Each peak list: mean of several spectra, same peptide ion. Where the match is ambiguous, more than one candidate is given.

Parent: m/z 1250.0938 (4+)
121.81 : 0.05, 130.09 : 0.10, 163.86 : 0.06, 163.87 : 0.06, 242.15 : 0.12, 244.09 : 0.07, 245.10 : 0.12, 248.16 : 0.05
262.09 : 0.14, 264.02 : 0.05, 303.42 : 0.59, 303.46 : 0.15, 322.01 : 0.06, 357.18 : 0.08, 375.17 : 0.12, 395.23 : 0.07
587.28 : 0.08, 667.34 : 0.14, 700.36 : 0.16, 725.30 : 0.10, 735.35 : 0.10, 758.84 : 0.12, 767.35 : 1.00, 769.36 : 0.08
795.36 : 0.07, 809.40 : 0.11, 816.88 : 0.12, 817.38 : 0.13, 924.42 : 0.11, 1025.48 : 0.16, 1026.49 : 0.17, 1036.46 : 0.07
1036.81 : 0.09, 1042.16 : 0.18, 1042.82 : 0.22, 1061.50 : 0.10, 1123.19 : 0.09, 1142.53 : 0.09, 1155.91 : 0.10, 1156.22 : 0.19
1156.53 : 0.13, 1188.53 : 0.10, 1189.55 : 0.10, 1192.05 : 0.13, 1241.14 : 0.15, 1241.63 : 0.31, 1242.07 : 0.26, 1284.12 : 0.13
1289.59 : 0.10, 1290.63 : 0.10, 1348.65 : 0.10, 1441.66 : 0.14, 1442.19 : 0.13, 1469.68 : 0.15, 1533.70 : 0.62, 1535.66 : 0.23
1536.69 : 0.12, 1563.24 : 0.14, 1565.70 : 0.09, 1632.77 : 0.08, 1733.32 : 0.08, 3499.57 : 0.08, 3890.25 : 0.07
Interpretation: DGPDNPANGPRPLYNVEKDAYVLAEGQNELQVPM(+15.99)TYTDAAGNTFTK
Reliability: probable, 90%
Calculated monoisotopic mass: 4996.3461 Da; Explained intensity: 45%; Bond coverage: 15 of 45; Protein match: Membrane protein insertase YidC (yidC, P25714)
Fragment assignments: 767.35 -> y14^2+, 1533.70 -> y14, 1042.16 -> b29^3+, 1026.49 -> y10 iso1, 1025.48 -> y10, 1469.68 -> y14-CH4SO, 667.34 -> y6, 817.38 -> y15^2+ iso1, 1284.12 -> b24^2+, 1192.05 -> b22^2+, 816.88 -> y15^2+, 758.84 -> y14-NH3^2+, 924.42 -> y9, 809.40 -> y8, 1188.53 -> b12, 735.35 -> y14-CH4SO^2+, 1348.65 -> b25^2+, 130.09 -> y1-NH3, 1289.59 -> y12, 1142.53 -> b21^2+, 357.18 -> NEL internal, 1632.77 -> y15, 395.23 -> y3, 248.16 -> y2

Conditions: The specimen is from Escherichia coli. Frag. method: HCD.